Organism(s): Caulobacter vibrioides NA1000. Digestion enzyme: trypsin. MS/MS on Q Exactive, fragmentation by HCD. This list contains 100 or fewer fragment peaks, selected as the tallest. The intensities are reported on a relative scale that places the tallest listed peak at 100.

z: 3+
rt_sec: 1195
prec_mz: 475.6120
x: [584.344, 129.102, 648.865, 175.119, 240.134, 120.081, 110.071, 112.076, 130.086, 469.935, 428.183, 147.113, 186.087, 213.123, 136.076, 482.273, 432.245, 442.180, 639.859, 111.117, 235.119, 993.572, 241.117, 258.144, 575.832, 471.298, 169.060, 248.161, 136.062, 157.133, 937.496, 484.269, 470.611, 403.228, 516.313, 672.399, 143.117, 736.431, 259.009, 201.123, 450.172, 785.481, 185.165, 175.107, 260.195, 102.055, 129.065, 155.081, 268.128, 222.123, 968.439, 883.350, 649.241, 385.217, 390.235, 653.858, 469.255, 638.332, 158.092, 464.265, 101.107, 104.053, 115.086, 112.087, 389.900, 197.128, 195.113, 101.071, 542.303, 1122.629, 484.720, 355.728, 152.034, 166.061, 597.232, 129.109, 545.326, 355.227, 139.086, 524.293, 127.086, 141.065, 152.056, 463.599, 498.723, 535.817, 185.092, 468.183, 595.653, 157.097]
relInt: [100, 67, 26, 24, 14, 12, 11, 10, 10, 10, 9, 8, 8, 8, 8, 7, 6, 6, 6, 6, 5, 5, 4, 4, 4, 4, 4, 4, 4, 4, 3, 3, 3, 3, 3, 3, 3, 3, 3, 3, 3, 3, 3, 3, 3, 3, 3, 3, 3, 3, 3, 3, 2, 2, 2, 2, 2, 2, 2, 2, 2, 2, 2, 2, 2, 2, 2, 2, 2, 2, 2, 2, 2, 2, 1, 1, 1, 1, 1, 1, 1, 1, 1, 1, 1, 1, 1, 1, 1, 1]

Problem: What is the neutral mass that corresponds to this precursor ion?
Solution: The value is 1423.814 Da, the product of (m/z − 1.00728) and 3.

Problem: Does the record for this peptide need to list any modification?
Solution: No, none.

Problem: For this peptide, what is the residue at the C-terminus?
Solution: Arginine, symbol R.

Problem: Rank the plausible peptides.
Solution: KEPERLGVLLDR
Match probability: 0.99

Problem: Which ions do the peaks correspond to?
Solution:
ion	m/z
a1	101.107
imm(E)	102.055
imm(R-NH3)	112.087
internal-GV-CO	129.102
internal-GV	157.097
y1-NH3	158.092
y1	175.119
b2-H2O	240.134
b2-NH3	241.117
b2	258.144
y3-H2O	385.217
y10³⁺	389.900
y10³⁺ 13C	390.235
y3	403.228
parent-NH3³⁺	469.935
y8²⁺	471.298
y4	516.313
y9²⁺	535.817
y10-NH3²⁺	575.832
y10²⁺	584.344
y11-H2O²⁺	639.859
y11²⁺	648.865
y6	672.399
y7	785.481